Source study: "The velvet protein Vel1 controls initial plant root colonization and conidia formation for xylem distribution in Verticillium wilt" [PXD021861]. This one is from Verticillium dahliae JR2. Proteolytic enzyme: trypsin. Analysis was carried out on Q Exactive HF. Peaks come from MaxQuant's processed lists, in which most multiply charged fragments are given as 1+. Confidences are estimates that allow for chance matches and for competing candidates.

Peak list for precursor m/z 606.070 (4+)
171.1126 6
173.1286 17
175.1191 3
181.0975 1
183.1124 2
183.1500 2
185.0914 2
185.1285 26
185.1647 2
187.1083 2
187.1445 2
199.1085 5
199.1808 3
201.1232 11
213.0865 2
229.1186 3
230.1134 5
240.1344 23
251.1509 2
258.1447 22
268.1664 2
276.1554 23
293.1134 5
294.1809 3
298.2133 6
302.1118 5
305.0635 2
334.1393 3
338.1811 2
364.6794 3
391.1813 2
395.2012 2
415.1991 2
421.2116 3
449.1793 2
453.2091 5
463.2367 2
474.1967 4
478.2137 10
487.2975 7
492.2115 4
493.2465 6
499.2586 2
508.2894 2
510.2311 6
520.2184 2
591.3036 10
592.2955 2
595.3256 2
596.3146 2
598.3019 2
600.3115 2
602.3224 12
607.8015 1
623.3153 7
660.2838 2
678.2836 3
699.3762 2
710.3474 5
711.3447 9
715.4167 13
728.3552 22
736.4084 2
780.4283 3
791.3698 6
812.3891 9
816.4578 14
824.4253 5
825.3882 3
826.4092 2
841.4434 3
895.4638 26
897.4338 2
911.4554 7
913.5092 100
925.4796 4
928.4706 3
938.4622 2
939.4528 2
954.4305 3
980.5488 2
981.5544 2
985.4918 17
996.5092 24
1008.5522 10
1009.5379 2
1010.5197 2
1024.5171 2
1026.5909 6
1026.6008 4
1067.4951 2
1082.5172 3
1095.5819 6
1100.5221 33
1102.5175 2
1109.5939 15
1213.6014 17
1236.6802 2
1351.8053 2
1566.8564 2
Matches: {"VTDNLRPDIALLDGSLHISDEK": "99%"}
Modified residues: none
Chemical formula: C104H173N29O37
Matched intensity: 35%
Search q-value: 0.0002
Organism: Verticillium dahliae
Precursor neutral mass: 2420.251 Da
Order not shown by the fragments: V1-T2, D3-R6, P7-D8, I9-A10, E21-K22
Fragment annotation:
276.1554	y2
391.1813	y3
478.2137	y4
591.3036	y5
728.3552	y6
364.6794	y6^2+
841.4434	y7
928.4706	y8
985.4918	y9
493.2465	y9^2+
1100.5221	y10
1213.6014	y11
201.1232	b2
699.3762	b6
911.4554	b8
1095.5819	b10
258.1447	y2-H2O
710.3474	y6-H2O
1082.5172	y10-H2O
598.3019	y11-H2O^2+
183.1124	b2-H2O
596.3146	b11-NH3^2+
173.1286	a2
298.2133	internal IAL
338.1811	internal SLH
395.2012	internal GSLH
453.2091	internal HISD
499.2586	internal DNLR